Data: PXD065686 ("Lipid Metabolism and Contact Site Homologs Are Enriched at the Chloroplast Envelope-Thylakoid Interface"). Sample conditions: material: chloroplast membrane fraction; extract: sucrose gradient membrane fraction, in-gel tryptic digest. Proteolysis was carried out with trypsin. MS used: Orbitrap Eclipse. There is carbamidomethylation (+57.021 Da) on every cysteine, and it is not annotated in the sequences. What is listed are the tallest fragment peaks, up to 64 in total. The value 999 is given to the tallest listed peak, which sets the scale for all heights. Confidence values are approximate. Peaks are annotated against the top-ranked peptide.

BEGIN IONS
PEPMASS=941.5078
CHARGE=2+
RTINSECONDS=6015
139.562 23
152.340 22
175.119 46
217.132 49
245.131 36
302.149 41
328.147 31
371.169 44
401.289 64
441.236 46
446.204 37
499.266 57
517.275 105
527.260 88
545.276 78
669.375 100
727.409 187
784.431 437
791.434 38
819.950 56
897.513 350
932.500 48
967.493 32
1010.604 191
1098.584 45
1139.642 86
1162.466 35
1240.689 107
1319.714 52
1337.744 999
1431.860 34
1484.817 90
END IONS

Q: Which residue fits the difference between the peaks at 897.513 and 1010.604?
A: A difference of 113.091 is observed; it matches leucine or isoleucine (L/I), residue mass 113.084.

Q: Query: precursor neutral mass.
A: From (m/z − 1.00728) × 2 we get 1881.001 Da.

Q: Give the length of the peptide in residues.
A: The peptide is 19 residues long.

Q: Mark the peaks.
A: y1 at 175.119, PF-CO internal at 217.132, PF internal at 245.131, GPF internal at 302.149, y3 at 401.289, PTEI internal at 441.236, a6 at 517.275, b6-H2O at 527.260, b6 at 545.276, y13++ at 669.375, y7 at 727.409, y8 at 784.431, y15++ at 791.434, y16++ at 819.950, y9 at 897.513, precursor-H2O++ at 932.500, b10-H2O at 967.493, y10 at 1010.604, b11 at 1098.584, y11 at 1139.642, y12 at 1240.689, y13 at 1337.744, y14 at 1484.817

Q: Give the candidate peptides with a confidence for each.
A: VGSGPFPTEILGPGGDLLR (prob. 0.99)

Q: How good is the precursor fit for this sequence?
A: Since the calculated m/z is 941.5071, the error works out to +0.8 ppm.

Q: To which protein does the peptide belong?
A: Adenylosuccinate synthetase, chloroplastic (PURA, A0A9D5AYP6, Pisum sativum), residues 334 to 352.